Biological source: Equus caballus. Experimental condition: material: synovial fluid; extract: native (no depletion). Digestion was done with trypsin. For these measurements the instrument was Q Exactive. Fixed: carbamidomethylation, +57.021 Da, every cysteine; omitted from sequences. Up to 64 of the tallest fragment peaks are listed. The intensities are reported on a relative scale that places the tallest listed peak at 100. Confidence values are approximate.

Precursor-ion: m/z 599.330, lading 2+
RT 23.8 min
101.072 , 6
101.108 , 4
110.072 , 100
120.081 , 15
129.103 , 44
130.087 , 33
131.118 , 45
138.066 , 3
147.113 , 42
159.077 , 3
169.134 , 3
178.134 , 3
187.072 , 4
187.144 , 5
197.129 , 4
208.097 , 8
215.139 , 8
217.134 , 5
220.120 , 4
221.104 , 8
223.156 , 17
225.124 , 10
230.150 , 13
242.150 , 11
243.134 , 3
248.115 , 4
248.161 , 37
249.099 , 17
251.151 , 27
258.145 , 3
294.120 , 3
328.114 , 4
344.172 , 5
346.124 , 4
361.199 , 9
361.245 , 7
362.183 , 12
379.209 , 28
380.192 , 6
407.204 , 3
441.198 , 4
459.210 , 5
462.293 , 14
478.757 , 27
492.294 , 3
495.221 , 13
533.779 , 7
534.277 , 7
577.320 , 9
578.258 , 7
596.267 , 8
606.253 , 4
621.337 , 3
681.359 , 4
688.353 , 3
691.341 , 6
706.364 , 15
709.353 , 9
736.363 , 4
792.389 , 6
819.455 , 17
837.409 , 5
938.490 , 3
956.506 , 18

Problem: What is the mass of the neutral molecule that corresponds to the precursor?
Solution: 1196.645 Da, found by subtracting 1.00728 from the m/z and multiplying the difference by 2.

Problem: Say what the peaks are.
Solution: 101.072 Imm-Q | 101.108 Imm-K | 110.072 Imm-H | 129.103 y1-H2O | 130.087 y1-NH3 | 147.113 y1 | 187.144 internal TL-CO | 197.129 internal TL-H2O | 215.139 internal TL | 223.156 internal HL-CO | 225.124 b2-NH3 | 230.150 y2-H2O | 242.150 b2 | 243.134 internal LE | 248.161 y2 | 251.151 internal HL | 328.114 internal EDT-H2O | 346.124 internal EDT | 361.199 b3-H2O | 361.245 y3 | 362.183 b3-NH3 | 379.209 b3 | 380.192 internal HLE | 459.210 internal LEDT | 462.293 y4 | 478.757 y8 2+ | 492.294 b4 | 495.221 internal HLED | 533.779 y9-H2O 2+ | 534.277 y9-NH3 2+ | 577.320 y5 | 621.337 b5 | 688.353 y6-H2O | 706.364 y6 | 736.363 b6 | 837.409 b7 | 938.490 y8-H2O | 956.506 y8

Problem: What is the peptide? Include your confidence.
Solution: {"LQHLEDTLTK": 0.99}

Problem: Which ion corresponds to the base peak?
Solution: The ion Imm-H accounts for m/z 110.072: the immonium ion of histidine.

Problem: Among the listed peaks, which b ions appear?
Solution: b2, b3, b4, b5, b6 and b7.